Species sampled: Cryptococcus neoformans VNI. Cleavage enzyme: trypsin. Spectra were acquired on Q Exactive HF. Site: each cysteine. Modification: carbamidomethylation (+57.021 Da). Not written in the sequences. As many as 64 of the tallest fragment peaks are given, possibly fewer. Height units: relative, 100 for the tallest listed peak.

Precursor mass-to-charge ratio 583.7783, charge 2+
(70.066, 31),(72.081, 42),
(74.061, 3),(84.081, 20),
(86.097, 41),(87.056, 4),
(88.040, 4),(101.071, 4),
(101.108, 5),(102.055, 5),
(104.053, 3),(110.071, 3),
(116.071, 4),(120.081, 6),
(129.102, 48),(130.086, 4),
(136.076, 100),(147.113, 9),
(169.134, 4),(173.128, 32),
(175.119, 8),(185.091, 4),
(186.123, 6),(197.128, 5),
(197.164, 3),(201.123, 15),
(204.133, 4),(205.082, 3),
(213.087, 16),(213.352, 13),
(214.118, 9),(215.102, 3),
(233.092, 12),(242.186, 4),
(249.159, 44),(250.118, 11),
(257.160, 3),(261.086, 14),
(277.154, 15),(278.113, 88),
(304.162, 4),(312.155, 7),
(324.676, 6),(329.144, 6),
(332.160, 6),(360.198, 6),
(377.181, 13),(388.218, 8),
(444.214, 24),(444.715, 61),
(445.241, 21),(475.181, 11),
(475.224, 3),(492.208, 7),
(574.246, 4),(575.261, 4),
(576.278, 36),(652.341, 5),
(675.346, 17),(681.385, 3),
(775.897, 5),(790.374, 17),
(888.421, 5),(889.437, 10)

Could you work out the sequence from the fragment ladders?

Precursor neutral mass is 1165.542 Da (m/z 583.7783, charge state 2+).

Reading from the C-terminal end, the y series starts at water plus a proton (19.018):
y1 147.113: +128.095 = K
y2 204.133: +57.020 = G
y4 388.218: +184.085 = tentatively P + S, order unknown
y5 445.241: +57.023 = G
y6 576.278: +131.037 = M
y7 675.346: +99.068 = V
y8 790.374: +115.028 = D
y9 889.437: +99.063 = V
Subtract the last y ion from the whole peptide (MH+): 277.11 = tentatively N + Y, order unknown

b ions, from the N-terminus, starting at a proton (1.007):
b2 278.113: +277.106 = tentatively N + Y, order unknown
b3 377.181: +99.068 = V
b4 492.208: +115.027 = D

Sequence with mass gaps: [277.106]VDVMG[184.085]GK.

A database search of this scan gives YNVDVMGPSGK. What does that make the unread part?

Gap 277.106 -> YN (277.106)
Gap 184.085 -> PS (184.085)
Peptide mass: 1165.544 Da (calculated).

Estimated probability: 99%
Labelled peaks: 136.076 (imm(Y)), 278.113 (b2), 129.102 (y1-H2O), 72.081 (imm(V)), 576.278 (y6), 70.066 (imm(P)), 445.241 (y5), 84.081 (imm(K-NH3)), 790.374 (y8), 675.346 (y7), 261.086 (b2-NH3), 377.181 (b3), 475.181 (b4-NH3), 250.118 (a2), 889.437 (y9), 214.118 (y5-H2O(2+)), 147.113 (y1), 388.218 (y4), 492.208 (b4), 329.144 (int. NVD), 186.123 (y2-H2O), 101.108 (imm(K)), 130.086 (y1-NH3), 204.133 (y2), 87.056 (imm(N)), 88.040 (imm(D)), 574.246 (b5-NH3), 185.091 (int. PS), 575.261 (precursor-NH3(2+)), 104.053 (imm(M)), 215.102 (int. VD)